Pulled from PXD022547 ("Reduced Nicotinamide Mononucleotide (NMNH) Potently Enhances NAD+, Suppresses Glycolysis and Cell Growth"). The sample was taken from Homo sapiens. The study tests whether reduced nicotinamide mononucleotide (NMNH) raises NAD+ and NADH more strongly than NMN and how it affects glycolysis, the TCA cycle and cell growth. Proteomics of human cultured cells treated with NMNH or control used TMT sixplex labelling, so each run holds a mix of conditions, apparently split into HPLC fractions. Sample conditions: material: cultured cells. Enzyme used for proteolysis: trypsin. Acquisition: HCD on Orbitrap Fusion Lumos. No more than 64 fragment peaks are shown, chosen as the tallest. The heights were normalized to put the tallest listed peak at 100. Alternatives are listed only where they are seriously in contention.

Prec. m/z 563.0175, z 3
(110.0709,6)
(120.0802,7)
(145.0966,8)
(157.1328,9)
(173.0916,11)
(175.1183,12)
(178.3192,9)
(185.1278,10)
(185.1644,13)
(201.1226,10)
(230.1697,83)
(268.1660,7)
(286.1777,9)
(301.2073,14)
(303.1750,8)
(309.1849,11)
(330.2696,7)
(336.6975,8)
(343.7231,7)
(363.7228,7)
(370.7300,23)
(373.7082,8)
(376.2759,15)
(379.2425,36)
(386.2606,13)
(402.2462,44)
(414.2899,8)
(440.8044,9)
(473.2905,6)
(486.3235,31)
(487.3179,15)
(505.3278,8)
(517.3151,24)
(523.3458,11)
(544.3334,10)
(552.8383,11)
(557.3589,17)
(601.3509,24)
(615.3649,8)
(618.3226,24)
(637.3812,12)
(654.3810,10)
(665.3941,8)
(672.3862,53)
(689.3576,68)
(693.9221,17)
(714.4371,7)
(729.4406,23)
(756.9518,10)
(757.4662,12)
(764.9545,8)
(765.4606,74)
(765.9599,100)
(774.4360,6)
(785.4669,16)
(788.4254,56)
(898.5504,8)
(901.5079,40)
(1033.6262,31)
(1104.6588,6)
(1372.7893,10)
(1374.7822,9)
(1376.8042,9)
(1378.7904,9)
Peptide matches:
1. [TMT6plex]-ALTYEK[TMT6plex]FK[TMT6plex], 0.90
PTMs: a TMT 6/10/11-plex tag on the N-terminus, a TMT 6/10/11-plex tag on K6 and a TMT 6/10/11-plex tag on K8; Precursor error: -1.1 ppm; Intensity explained: 15%; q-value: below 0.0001; From protein: Serpin B8 (SERPINB8, P50452); Location: 244-251; Species: Homo sapiens; Precursor neutral mass: 1686.031 Da; Residues the ladder does not order: T3-Y4
Ions assigned: imm F (120.08), cleaved tag (230.17), b(1) (301.21), y(1) (376.28), b(2) (414.29), y(3)^2 (440.80), y(4)^2 (505.33), y(2) (523.35), y(6)^2 (637.38), y(7)^2 (693.92)